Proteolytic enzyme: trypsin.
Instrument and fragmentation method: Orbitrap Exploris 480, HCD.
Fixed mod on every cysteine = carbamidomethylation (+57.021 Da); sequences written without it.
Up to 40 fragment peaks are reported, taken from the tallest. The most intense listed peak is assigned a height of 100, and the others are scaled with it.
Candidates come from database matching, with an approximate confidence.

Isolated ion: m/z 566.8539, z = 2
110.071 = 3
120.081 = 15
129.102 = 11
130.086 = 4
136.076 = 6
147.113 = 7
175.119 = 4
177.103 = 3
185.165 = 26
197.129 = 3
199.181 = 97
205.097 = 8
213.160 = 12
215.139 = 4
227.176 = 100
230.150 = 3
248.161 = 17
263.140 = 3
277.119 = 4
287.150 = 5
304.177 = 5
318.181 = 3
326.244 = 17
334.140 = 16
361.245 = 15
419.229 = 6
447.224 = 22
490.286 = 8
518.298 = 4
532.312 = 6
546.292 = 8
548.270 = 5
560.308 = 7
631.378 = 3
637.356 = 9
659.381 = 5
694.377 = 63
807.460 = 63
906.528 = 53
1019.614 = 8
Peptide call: LLVLGFEITK (prob. 99%)
Formula: C55H93N11O14; Calculated monoisotopic mass: 1131.6903 Da; Bond coverage: 9 of 9; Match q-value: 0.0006; Observed mass: 1131.693 Da; Order taken from the database: none
Peak assignments:
110.071 = 3 [none]
120.081 = 15 [Imm-F]
129.102 = 11 [y(1)-H2O]
130.086 = 4 [y(1)-NH3]
136.076 = 6 [none]
147.113 = 7 [y(1)]
175.119 = 4 [none]
177.103 = 3 [internal GF-CO]
185.165 = 26 [internal LV-CO]
197.129 = 3 [internal IT-H2O]
199.181 = 97 [a(2)]
205.097 = 8 [internal GF]
213.160 = 12 [internal LV]
215.139 = 4 [internal IT]
227.176 = 100 [b(2)]
230.150 = 3 [y(2)-H2O]
248.161 = 17 [y(2)]
263.140 = 3 [none]
277.119 = 4 [internal FE]
287.150 = 5 [none]
304.177 = 5 [none]
318.181 = 3 [internal LGF]
326.244 = 17 [b(3)]
334.140 = 16 [internal GFE]
361.245 = 15 [y(3)]
419.229 = 6 [none]
447.224 = 22 [internal LGFE]
490.286 = 8 [y(4)]
518.298 = 4 [none]
532.312 = 6 [none]
546.292 = 8 [none]
548.270 = 5 [none]
560.308 = 7 [none]
631.378 = 3 [none]
637.356 = 9 [y(5)]
659.381 = 5 [none]
694.377 = 63 [y(6)]
807.460 = 63 [y(7)]
906.528 = 53 [y(8)]
1019.614 = 8 [y(9)]